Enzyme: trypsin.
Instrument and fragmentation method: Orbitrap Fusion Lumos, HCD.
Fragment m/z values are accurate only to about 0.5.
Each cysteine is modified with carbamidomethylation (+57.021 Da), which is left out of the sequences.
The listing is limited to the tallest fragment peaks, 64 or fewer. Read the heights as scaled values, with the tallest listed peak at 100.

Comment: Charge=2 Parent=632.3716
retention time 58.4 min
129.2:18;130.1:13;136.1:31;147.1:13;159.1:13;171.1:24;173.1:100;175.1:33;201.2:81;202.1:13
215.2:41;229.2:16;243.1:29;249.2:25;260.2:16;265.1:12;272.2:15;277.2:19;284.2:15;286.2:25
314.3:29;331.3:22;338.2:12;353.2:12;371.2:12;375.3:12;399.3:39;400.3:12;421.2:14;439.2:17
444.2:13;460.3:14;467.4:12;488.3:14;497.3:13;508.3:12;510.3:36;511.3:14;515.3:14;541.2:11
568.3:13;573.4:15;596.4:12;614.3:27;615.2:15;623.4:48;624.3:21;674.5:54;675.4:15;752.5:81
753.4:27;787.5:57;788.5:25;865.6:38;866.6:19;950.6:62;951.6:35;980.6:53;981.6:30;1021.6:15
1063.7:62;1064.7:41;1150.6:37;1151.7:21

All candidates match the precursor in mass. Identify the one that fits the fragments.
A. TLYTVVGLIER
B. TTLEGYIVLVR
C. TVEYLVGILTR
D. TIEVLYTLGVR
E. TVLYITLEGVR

Choice E, TVLYITLEGVR.

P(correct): 0.99
Peak labels: 136.1 -> Y immonium | 173.1 -> a2 | 175.1 -> y1 | 201.2 -> b2 | 286.2 -> a3 | 314.3 -> b3 | 331.3 -> y3 | 460.3 -> y4 | 573.4 -> y5 | 623.4 -> parent-H2O²⁺ | 674.5 -> y6 | 675.4 -> y6 13C | 787.5 -> y7 | 788.5 -> y7 13C | 950.6 -> y8 | 951.6 -> y8 13C | 1063.7 -> y9 | 1064.7 -> y9 13C